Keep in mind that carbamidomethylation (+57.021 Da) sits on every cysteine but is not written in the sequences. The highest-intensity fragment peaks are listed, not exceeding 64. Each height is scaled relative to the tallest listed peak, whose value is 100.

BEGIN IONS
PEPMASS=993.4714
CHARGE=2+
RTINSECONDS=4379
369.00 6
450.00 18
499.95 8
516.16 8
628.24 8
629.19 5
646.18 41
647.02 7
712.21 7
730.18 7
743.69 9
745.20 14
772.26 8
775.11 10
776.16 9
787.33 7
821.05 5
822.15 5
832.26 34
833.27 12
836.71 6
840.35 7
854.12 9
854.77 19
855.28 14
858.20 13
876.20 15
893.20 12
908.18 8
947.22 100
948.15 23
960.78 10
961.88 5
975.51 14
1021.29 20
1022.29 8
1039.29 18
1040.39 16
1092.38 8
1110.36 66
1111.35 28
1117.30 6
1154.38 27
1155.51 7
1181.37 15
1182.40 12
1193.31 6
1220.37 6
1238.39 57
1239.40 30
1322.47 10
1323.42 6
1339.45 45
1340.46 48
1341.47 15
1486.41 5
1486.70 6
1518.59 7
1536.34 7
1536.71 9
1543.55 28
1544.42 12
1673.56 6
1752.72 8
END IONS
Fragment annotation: 450.00: y4, 646.18: y6, 775.11: y7, 832.26: y8, 947.22: y9, 1110.36: y10, 1181.37: y11, 1238.39: y12, 1339.45: y13, 1486.41: y14, 743.69: y14++, 1543.55: y15, 772.26: y15++, 836.71: y16++, 893.20: y17++, 876.20: b9, 1039.29: b10, 1154.38: b11, 1340.46: b13, 1536.71: b15, 1752.72: b17, 628.24: y6-H2O, 1092.38: y10-H2O, 1220.37: y12-H2O, 730.18: b7-H2O, 787.33: b8-H2O, 858.20: b9-H2O, 1021.29: b10-H2O, 1193.31: b12-H2O, 1518.59: b15-H2O, 1322.47: b13-H2O or y13-NH3, 647.02: y6 13C, 833.27: y8 13C, 948.15: y9 13C, 1022.29: b10-H2O 13C, 1111.35: y10 13C, 1155.51: b11 13C, 1182.40: y11 13C, 1239.40: y12 13C, 1341.47: b13 13C, 1544.42: y15 13C
Candidate sequences:
- ISLEGFTGAYDGEPVSESK | almost certain
Molecular formula: C87H132N20O33
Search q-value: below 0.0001
Observed mass: 1984.928 Da

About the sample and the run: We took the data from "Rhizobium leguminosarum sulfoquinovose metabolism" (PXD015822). Origin (species): Rhizobium cf. leguminosarum. Recorded for this sample: material: whole cell lysate; treatment: sulfoquinovose. Digest: trypsin. Fragmentation by CID; spectra measured on LTQ Orbitrap Elite. Fragment m/z values are accurate only to about 0.5.